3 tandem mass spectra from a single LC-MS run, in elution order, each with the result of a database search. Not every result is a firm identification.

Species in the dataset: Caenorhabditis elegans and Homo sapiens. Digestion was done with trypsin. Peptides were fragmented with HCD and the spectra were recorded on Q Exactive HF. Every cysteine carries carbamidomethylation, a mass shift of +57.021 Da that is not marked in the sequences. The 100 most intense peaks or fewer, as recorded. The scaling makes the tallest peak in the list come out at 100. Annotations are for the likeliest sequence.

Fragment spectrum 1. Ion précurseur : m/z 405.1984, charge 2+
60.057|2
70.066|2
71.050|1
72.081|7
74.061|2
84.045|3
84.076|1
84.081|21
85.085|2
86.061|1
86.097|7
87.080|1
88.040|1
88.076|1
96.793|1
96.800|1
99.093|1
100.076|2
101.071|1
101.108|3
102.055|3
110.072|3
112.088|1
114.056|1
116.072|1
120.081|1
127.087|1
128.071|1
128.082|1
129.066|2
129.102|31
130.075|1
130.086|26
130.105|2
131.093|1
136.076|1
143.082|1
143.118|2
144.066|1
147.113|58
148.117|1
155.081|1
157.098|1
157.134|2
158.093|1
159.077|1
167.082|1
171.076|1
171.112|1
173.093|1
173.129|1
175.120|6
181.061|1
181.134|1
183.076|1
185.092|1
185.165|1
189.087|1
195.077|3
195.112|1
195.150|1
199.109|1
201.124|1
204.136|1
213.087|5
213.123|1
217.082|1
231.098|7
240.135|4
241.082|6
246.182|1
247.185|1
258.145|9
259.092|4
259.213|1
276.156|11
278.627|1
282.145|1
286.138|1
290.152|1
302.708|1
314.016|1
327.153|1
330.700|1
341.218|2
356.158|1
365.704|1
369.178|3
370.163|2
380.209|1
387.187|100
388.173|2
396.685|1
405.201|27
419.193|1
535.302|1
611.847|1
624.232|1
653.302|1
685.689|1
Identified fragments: no ion series assigned
Candidate: no reliable match

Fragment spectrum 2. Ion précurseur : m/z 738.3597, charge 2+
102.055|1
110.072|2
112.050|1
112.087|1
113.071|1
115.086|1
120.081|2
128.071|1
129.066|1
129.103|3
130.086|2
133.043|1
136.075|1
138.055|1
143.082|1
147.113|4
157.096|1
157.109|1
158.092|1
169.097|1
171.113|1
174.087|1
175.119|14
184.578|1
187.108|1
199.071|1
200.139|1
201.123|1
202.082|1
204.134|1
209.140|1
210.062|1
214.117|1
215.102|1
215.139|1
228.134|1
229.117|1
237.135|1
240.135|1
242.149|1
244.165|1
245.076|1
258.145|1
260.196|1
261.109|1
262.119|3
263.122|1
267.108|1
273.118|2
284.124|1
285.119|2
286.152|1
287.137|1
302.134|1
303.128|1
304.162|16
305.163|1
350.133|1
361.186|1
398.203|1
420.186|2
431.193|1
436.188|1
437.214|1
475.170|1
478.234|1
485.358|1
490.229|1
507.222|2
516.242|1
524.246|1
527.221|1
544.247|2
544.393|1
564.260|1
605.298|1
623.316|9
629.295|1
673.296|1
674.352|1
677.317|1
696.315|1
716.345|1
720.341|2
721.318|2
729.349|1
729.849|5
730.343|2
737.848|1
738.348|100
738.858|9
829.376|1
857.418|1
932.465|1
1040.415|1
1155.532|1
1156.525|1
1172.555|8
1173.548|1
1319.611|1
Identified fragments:
mz,ion
102.055,Imm-E
112.087,Imm-R-NH3
157.109,y1-H2O
158.092,y1-NH3
175.119,y1
273.118,GNT internal
286.152,y2-H2O
287.137,y2-NH3
304.162,y2
305.163,y2 M+1
524.246,y9 2+
527.221,b5-NH3
544.247,b5
673.296,b6
729.349,parent-H2O 2+
729.849,parent-NH3 2+
730.343,parent-NH3 2+ M+1
857.418,b8
932.465,y8
1155.532,b11-NH3
1172.555,b11
1319.611,y12
Candidate: RGNTDEIATVDER
Posterior probability: 0.85
Monoisotopic mass: 1474.7012 Da
Mass error: +2.5 ppm
Residues the ladder does not order: G2-T4, I7-A8, T9-D11

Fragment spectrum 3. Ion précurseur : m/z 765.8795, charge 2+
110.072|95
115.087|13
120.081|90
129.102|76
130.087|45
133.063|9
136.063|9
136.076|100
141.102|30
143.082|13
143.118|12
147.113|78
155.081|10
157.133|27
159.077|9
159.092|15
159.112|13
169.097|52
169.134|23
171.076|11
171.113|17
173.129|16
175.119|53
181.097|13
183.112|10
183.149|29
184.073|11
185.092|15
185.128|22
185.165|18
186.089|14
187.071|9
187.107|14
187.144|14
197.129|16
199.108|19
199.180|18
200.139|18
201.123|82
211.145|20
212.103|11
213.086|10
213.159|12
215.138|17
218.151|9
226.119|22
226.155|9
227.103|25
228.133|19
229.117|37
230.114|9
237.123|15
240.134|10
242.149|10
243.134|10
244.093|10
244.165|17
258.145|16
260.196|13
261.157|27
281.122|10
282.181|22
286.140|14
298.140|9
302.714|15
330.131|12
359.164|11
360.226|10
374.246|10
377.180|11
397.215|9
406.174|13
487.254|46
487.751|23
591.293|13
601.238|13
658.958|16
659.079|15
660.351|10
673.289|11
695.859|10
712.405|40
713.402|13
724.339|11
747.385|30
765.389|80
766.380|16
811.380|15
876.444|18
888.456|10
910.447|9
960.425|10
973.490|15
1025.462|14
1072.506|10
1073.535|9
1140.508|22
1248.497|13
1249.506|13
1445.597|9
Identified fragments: no ion series assigned
Candidate: unidentified